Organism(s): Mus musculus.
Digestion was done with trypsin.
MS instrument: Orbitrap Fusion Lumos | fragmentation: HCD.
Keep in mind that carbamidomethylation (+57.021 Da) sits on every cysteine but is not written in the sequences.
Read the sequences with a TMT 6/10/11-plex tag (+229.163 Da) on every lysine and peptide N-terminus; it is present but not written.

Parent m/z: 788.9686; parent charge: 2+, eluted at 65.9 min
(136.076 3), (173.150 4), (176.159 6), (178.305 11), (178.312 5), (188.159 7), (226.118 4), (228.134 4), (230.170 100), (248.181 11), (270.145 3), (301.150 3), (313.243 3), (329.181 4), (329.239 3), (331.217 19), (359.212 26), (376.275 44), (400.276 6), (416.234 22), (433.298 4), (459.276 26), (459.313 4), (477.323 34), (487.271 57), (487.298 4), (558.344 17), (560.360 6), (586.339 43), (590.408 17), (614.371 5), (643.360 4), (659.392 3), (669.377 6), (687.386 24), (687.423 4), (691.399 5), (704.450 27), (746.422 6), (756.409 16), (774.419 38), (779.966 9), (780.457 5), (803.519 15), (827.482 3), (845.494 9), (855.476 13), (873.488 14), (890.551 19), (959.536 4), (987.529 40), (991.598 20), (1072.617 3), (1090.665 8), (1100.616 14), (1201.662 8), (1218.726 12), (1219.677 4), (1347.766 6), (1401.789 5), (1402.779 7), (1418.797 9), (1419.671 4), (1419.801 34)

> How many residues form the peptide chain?
11 residues in total.

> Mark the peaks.
y1 +K (376.275), y2 +T (477.323), y3 +L (590.408), y4 +N (704.450), y5 +V (803.519), y6 +S (890.551), y7 +T (991.598), y8 +V (1090.665), y10 +GA (1218.726), b1 +E (359.212), b2 +G (416.234), b3 +A (487.271), b4 +V (586.339), b5 +T (687.386), b6 +S (774.419), b7 +V (873.488), b8 +N (987.529), b9 +L (1100.616), b10 +T (1201.662), y2-H2O (459.313), y4-NH3 (687.423), y7-H2O++ (487.298), b5-H2O (669.377), b6-H2O (756.409), b7-H2O (855.476), a1 (331.217), a3 (459.276), a4 (558.344), a5 (659.392), a6 (746.422), a7 (845.494), a8 (959.536), a9 (1072.617), precursor-H2O++ (779.966), precursor-NH3++ (780.457), int(NL) (228.134), int(SVN) (301.150), int(NLT) (329.181), whole tag (230.170)

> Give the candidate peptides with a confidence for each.
EGAVTSVNLTK, probability 0.99

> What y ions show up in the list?
y1, y2, y3, y4, y5, y6, y7, y8 and y10.

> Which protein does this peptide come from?
Aminoacylase-1 (Acy1, Q99JW2), residues 245 to 255.

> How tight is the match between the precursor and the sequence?
The m/z should be 788.9692 in theory, so the error is -0.7 ppm.

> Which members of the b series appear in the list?
b1, b2, b3, b4, b5, b6, b7, b8, b9 and b10.